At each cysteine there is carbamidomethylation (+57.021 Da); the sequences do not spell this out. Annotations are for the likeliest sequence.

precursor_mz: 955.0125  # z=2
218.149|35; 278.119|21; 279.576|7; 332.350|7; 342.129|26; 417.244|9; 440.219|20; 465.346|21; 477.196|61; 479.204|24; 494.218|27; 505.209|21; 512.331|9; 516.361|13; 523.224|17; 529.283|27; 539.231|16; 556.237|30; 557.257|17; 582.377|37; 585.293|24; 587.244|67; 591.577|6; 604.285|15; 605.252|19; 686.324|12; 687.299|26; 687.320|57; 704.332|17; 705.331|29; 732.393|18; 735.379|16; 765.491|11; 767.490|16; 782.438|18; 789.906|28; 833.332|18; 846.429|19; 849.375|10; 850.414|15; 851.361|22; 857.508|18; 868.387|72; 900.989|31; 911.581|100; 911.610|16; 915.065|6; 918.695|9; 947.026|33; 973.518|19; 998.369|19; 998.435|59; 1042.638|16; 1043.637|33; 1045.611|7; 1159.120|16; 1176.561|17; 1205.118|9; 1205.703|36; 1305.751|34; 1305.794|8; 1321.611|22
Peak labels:
| m/z | ion |
|---|---|
| 218.149 | y2 +AK |
| 911.581 | y9 |
| 1042.638 | y10 +M |
| 1205.703 | y11 +Y |
| 477.196 | b4 |
| 605.252 | b5 +Q |
| 704.332 | b6 +V |
| 998.435 | b8 +YM |
| 587.244 | b5-H2O |
| 686.324 | b6-H2O |
| 687.299 | b6-NH3 |
| 849.375 | b7-H2O |
Possible peptides:
1. EAFEQVYMPSLVALIAK, 90%
Monoisotopic mass: 1908.0067 Da
Precursor error: +2.0 ppm
Share of listed intensity explained: 31%
Bond coverage: 6 of 16
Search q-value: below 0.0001
Source protein: Adenylosuccinate lyase (SAMN05444388_102597, A0A1M5JLL9)
Residues: 136-152
Precursor neutral mass: 1908.010 Da

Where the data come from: Origin (species): Flavobacterium johnsoniae. The sample: medium: CYE medium. Enzyme used for proteolysis: trypsin. Data acquired on timsTOF Pro.